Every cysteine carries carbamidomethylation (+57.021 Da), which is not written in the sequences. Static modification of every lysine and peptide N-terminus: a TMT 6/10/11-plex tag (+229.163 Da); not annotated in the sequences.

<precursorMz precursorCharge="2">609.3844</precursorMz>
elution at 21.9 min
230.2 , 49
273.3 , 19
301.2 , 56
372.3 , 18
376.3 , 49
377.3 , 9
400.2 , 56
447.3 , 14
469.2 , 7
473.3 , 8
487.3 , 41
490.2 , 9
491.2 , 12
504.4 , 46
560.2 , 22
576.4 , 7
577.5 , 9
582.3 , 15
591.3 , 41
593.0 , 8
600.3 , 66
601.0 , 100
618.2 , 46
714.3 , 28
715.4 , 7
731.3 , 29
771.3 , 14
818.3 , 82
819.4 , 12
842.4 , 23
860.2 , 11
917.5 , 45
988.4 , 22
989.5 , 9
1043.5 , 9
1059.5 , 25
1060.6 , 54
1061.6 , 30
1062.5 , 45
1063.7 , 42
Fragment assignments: y1+ 376.3, y2+ 447.3, y3+ 504.4, y4+ 618.2, y5+ 731.3, y6+ 818.3, y7+ 917.5, b1+ 301.2, b2+ 400.2, b3+ 487.3, b5+ 714.3, b6+ 771.3, b7+ 842.4, b3-H2O+ 469.2, b4-H2O+ 582.3, a1+ 273.3, a2+ 372.3, y1+ isotope 377.3, b5+ isotope 715.4, y6+ isotope 819.4
Assignment: AVSLNGAK (very high)
Mods: only the fixed ones
Error: -0.2 ppm
Cleavages seen: 7 of 7
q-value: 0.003
Source protein: Filamin-A (FLNA, P21333)
Protein positions: 2354-2361
Specificity: one end was not made by the enzyme
Residues whose order the peaks leave open: none

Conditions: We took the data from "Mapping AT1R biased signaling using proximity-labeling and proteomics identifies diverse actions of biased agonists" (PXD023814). The sample under study is from Homo sapiens. Recorded for this sample: material: cells (streptavidin-enriched proximity-labeled proteins); genotype: doxycycline-inducible AT1R-APEX overexpression; extract: biotin-streptavidin enrichment; method: TMT multiplexed labeling, Orbitrap. Digestion protease: trypsin. Fragmentation used: CID. Fragments were measured at unit resolution, so match them within 0.5 m/z.